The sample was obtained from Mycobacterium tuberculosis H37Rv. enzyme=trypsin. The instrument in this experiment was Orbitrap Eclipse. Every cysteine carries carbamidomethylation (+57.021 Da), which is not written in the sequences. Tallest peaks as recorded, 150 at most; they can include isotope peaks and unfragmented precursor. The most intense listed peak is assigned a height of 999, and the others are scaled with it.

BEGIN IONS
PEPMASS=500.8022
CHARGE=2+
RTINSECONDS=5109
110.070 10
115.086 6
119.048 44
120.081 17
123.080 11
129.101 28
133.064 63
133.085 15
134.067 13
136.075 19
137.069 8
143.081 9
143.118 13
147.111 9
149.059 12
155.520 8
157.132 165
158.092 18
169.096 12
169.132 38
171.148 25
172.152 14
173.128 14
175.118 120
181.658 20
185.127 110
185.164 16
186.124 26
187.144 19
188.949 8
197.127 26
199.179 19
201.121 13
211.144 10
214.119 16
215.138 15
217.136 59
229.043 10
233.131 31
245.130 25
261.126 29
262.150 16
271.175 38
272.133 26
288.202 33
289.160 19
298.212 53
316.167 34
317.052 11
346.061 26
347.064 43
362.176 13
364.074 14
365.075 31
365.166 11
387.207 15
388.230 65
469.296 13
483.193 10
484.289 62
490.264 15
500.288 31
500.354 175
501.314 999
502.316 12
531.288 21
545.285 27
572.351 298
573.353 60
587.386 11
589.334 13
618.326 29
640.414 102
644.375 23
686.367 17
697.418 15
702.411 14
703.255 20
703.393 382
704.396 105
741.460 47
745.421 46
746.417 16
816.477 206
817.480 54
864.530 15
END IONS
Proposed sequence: ALIMAIVNR
Posterior probability: 99%
Formula: C44H81N13O11S
Monoisotopic mass: 999.5899 Da
Matched intensity: 43%
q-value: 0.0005
Observed mass: 999.590 Da
Assigned peaks: a2 at 157.132, y1-17 at 158.092, y1 at 175.118, b2 at 185.127, int VN-28 at 186.124, int VN at 214.119, int IM-28 at 217.136, int IM at 245.130, y2-17 at 272.133, y2 at 289.160, b3 at 298.212, int IMA at 316.167, y3 at 388.230, y4-17 at 484.289, y5 at 572.351, y5 13C at 573.353, y6-17 at 686.367, y6 at 703.393, y6 13C at 704.396, y7 at 816.477, y7 13C at 817.480